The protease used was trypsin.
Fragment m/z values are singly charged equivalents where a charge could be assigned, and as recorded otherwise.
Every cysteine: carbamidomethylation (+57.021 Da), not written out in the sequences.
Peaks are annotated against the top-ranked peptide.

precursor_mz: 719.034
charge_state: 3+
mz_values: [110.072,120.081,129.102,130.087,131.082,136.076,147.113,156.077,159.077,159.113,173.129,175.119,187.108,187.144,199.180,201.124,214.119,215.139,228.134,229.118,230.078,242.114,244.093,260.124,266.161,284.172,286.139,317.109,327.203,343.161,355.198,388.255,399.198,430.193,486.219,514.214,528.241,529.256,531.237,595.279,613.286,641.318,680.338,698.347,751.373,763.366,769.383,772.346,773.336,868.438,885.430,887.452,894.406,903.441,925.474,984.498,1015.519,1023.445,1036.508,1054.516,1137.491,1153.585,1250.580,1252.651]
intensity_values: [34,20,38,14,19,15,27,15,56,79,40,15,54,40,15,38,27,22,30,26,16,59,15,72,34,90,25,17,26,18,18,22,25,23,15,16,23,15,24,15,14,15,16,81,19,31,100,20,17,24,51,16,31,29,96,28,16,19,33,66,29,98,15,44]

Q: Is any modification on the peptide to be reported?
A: No.

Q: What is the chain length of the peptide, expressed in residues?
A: 21 residues long.

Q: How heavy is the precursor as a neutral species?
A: That works out to 2154.080 Da: (m/z − 1.00728) × 3.

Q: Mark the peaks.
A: 769.38 [y7] | 1153.59 [y11] | 925.47 [y9] | 284.17 [y2] | 698.35 [y6] | 260.12 [b3] | 1054.52 [y10] | 242.11 [b3-H2O] | 159.08 [b2] | 885.43 [b9-H2O] | 1252.65 [y12] | 187.14 [internal TL-CO] | 201.12 [internal VE-CO] | 129.10 [y1-H2O] | 110.07 [immonium H] | 266.16 [y2-H2O] | 1036.51 [y10-H2O] | 228.13 [internal NL] | 903.44 [b9] | 984.50 [b10-H2O] | 147.11 [y1] | 327.20 [internal NLV] | 229.12 [internal VE] | 286.14 [internal VEG] | 399.20 [y3] | 430.19 [internal SDNL] | 528.24 [y4] | 215.14 [internal TL] | 772.35 [b8-H2O] | 751.37 [y7-H2O] | 131.08 [a2] | 343.16 [internal DNL] | 355.20 [b4-H2O] | 317.11 [internal SDN] | 773.34 [b8-NH3] | 680.34 [y6-H2O] | 230.08 [internal DN] | 130.09 [y1-NH3]

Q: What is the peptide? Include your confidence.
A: TGTLTSDNLVVEGVAGIEDHK (very strong)

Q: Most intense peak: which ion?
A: m/z 769.383 is labelled y7, which refers to the last 7 residues (AGIEDHK), charge 1+.

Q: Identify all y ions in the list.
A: y1, y2, y3, y4, y6, y7, y9, y10, y11 and y12.